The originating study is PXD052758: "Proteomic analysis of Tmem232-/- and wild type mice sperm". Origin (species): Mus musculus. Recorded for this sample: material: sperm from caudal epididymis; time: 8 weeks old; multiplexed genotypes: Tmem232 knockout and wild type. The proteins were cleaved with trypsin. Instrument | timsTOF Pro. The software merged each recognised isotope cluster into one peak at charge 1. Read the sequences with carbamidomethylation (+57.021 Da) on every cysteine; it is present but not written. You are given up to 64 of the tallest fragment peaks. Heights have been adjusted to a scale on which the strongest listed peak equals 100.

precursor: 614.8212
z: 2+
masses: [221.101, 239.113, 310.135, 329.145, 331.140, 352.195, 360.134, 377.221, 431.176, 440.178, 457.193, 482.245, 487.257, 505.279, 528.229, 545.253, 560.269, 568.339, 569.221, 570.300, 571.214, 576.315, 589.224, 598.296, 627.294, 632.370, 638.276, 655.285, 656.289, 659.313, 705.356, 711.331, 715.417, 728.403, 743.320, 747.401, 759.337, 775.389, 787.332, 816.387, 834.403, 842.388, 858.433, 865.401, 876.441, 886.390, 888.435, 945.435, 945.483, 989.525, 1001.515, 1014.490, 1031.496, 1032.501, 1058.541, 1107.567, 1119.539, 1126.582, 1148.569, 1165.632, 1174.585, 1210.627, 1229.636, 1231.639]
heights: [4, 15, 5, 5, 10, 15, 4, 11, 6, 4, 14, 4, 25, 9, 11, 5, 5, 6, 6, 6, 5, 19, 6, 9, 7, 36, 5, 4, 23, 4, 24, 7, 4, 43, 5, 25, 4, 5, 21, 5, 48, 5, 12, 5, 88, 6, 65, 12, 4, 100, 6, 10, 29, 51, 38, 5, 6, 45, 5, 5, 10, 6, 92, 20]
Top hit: AVGLCIQSQPR - very likely, 90%
PTMs: only the fixed ones
Formula: C51H89N17O16S
Theoretical neutral mass: 1227.6394 Da
Matched intensity: 17%
Bonds covered: 5 of 10
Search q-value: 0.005
Observed mass: 1227.628 Da
Stretches of unproven order: A1-V2, I6-Q7, S8-R11
Peak identities:
487.257  y4
570.300  y10-H2O^2
598.296  y5-NH3
728.403  y6
888.435  y7
1001.515  y8
1058.541  y9
Apparently also in the isolation window: THLEDSLSLGR, 2+, precursor 614.32. Ions: b2 239.113, b3 352.195, y6 632.370, y7 747.401, y8 876.441, y9 989.525, y10 1126.582